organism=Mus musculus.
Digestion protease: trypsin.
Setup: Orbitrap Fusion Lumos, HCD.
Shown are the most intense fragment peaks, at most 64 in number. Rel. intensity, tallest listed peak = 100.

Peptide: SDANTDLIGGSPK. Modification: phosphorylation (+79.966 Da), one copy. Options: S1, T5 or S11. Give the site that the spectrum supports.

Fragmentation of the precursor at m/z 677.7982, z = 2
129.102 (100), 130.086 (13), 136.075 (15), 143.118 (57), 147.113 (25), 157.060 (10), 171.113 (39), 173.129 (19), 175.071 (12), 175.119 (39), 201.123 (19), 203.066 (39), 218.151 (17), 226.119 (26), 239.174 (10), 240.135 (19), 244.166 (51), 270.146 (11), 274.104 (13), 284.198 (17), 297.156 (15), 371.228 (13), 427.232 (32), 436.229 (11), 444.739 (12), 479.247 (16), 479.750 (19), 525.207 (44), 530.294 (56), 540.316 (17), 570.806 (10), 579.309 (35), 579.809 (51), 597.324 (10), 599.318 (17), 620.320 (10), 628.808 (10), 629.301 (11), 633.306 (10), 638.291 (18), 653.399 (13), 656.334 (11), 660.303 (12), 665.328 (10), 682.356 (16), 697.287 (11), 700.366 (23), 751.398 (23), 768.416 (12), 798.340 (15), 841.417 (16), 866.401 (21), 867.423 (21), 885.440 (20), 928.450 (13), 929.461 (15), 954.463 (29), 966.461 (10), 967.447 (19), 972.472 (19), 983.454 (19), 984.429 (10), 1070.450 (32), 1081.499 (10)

The residue carrying it is S11: SDANTDLIGGS(+79.97)PK. A modification at S11 accounts for y5 at 525.207, y6 at 638.291 and y8 at 866.401, whereas one at T5 does not. Looking at b2 at 203.066, y5 at 525.207 and y8 at 866.401, the match is with S11, not with S1.

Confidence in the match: very high
Matched peaks:
- y1-H2O, 129.102
- y2, 244.166
- y5, 525.207
- b2, 203.066
- y5-H3PO4, 427.232
- y1, 147.113
- y8, 866.401
- y9, 967.447
- y6, 638.291
- y6-H3PO4, 540.316
- internal LIG, 284.198
- y7-H3PO4, 653.399
- b3, 274.104
- y1-NH3, 130.086
- a2, 175.071
- prec-H3PO4^2+, 628.808
- y10, 1081.499